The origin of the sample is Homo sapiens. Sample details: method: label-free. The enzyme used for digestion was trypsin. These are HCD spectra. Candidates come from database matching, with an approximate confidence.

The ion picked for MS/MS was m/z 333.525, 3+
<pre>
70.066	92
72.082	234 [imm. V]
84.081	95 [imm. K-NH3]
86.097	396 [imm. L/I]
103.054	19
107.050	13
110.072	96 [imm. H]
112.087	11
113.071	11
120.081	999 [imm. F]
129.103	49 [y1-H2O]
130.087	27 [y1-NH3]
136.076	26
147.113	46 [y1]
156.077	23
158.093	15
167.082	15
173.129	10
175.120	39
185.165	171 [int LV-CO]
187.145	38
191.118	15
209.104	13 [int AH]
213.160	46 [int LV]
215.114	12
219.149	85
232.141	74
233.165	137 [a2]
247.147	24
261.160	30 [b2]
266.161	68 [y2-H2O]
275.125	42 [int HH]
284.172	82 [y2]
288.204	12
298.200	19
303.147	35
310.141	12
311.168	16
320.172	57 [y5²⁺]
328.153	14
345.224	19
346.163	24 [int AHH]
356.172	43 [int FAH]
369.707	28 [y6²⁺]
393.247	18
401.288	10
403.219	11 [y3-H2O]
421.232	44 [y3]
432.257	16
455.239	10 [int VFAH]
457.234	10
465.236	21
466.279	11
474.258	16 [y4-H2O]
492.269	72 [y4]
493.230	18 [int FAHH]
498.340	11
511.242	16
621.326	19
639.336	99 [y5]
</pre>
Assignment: FLVFAHHK, probability 0.99
Modified residues: none
Molecular formula: C50H71N13O9
Calculated mass: 997.5498 Da
Precursor neutral mass: 997.553 Da